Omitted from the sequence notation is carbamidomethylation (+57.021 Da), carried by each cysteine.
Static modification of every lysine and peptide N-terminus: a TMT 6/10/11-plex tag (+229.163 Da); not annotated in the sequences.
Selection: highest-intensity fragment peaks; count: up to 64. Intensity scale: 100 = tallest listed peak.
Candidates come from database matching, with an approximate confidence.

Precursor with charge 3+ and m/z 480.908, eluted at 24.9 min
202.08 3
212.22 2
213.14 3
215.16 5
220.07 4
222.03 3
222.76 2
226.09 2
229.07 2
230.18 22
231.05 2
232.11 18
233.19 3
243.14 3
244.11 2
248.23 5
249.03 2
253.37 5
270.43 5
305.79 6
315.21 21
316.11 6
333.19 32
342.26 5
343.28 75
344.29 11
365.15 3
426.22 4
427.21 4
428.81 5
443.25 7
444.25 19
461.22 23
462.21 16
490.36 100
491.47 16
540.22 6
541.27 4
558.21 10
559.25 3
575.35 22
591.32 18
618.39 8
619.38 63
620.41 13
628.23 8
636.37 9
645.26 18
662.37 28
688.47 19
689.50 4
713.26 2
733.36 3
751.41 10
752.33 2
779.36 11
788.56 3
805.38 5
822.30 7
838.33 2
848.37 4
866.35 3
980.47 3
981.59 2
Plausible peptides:
1. LFECSNQTGR (99%)
Formula: C57[13C]4H98N17[15N]O20S; Calculated mass: 1439.7030 Da; Matched intensity: 70%; Bonds covered: 8 of 9; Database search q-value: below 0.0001; From protein: Villin-1 (Vil1, Q62468); Position in protein: 621-630; Observed mass: 1439.702 Da; Stretches of unproven order: G9-R10
Peak annotations: {"y2": 232.11, "y3": 333.19, "y4": 461.22, "y5": 575.35, "y6": 662.37, "y7": 822.30, "b1": 343.28, "b2": 490.36, "b3": 619.38, "b4": 779.36, "b5": 866.35, "b6": 980.47, "y2-NH3": 215.16, "y4-H2O": 443.25, "y4-NH3": 444.25, "y6-NH3": 645.26, "y7-NH3": 805.38, "a3": 591.32, "a4": 751.41, "y3-H2O or a1": 315.21, "b2 isotope": 491.47, "b3 isotope": 620.41, "b6 isotope": 981.59}

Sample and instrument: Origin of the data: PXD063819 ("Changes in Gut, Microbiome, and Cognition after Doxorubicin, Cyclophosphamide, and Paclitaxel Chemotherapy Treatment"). Sampled organism(s): Mus musculus. The digesting enzyme was trypsin. The mass spectrometer used for acquisition was Orbitrap Eclipse. MS2 resolution: low (0.5 m/z tolerance).